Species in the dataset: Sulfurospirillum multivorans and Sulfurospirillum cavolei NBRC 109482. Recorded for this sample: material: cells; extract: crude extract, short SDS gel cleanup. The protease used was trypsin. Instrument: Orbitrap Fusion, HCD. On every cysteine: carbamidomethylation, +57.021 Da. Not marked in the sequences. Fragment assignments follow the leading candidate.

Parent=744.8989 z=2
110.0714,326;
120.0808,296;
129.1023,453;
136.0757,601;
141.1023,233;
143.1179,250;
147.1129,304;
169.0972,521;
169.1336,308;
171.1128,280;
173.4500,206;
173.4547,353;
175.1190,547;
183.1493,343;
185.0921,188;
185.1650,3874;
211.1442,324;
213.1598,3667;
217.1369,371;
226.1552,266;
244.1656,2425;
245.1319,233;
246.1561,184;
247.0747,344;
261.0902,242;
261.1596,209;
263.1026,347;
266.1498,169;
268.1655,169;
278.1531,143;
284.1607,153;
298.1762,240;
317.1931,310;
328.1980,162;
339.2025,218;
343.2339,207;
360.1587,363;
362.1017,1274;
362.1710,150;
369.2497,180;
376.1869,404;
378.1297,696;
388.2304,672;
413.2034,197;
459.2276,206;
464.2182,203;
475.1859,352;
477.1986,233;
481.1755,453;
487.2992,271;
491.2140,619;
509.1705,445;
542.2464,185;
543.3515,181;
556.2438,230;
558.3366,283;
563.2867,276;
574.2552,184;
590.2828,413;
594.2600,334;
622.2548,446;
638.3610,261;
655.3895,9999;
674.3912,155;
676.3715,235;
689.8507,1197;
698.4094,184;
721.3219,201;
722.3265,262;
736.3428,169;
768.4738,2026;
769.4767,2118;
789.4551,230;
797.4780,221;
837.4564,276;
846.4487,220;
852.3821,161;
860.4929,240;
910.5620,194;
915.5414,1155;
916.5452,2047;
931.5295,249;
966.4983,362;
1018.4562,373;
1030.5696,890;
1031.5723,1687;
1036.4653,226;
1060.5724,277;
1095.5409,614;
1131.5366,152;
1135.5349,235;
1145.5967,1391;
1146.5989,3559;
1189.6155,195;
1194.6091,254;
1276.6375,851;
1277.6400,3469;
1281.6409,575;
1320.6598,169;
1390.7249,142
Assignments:
655.3895,y7
185.1650,a2
213.1598,b2
768.4738,y8
1145.5967,y11
362.1017,internal-MDD
915.5414,y9
1030.5696,y10
1276.6375,y12
378.1297,internal-DDF
388.2304,y4
491.2140,internal-DDFL
175.1190,y1
169.0972,internal-PA
509.1705,internal-MDDF
376.1869,internal-DFL
217.1369,internal-LM-CO
360.1587,internal-LMD
475.1859,internal-LMDD
263.1026,internal-DF
247.0747,internal-MD
183.1493,internal-LP-CO
211.1442,internal-LP
317.1931,y3
120.0808,immonium F
558.3366,y6
487.2992,y5
638.3610,y7-NH3
141.1023,internal-PA-CO
245.1319,internal-LM
556.2438,b5-H2O
339.2025,internal-PAVA
261.1596,internal-FL
459.2276,b4
721.3219,b6
574.2552,b5
246.1561,y2
268.1655,internal-PAV
328.1980,y7++
Leading candidate: VLMDDFLPAVAAAR
Posterior probability: 0.99
Modifications: none; Elemental formula: C67H109N17O19S; Calculated monoisotopic mass: 1487.7806 Da; Precursor error: +1.8 ppm; Explained intensity: 53%; Cleavages seen: 12 of 13; Protein match: Oxaloacetate decarboxylase alpha chain (SMUL_0789, A0AA86E1R8); Location: 25-38; Organism: Sulfurospirillum multivorans; Measured neutral mass: 1487.783 Da
Probably co-isolated: AVMEEAALIVADMK, charge 2, m/z 745.89; its peaks: y1 147.1129, b2 171.1128, y2 278.1531, y4 464.2182, y5 563.2867, y6 676.3715, y7 789.4551, y8 860.4929, y9 931.5295, y10 1060.5724, y11 1189.6155, y12 1320.6598